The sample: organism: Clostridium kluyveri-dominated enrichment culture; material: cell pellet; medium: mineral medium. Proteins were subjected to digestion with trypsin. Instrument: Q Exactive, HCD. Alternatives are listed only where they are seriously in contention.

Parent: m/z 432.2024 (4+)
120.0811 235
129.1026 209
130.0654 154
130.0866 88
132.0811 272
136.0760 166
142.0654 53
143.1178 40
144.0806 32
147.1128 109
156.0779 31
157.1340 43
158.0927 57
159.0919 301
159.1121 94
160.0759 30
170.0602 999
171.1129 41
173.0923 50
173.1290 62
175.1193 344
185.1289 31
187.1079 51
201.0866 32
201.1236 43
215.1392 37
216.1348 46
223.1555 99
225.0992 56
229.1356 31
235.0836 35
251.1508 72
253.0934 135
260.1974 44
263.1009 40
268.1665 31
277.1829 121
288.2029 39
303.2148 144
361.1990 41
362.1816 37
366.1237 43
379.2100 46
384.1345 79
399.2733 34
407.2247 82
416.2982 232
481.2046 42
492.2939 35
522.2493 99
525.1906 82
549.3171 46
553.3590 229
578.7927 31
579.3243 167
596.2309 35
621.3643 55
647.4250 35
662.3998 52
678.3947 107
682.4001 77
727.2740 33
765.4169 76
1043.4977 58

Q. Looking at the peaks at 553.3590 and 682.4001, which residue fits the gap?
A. The residue matching the gap of 129.0411 is glutamate (E), residue mass 129.0426.

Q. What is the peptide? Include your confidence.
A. WMDHIDDMEHLKR (confidence 99%)

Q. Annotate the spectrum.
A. [(158.0927, "y1-NH3"), (159.0919, "immonium W"), (175.1193, "y1"), (277.1829, "y4^2"), (303.2148, "y2"), (384.1345, "internal MDH"), (399.2733, "y3-NH3"), (407.2247, "y6^2"), (416.2982, "y3"), (481.2046, "internal DHID"), (522.2493, "y8^2"), (553.3590, "y4"), (578.7927, "y9^2"), (682.4001, "y5"), (1043.4977, "y8")]

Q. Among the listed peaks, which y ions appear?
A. y1, y2, y3, y4, y5, y6, y8 and y9.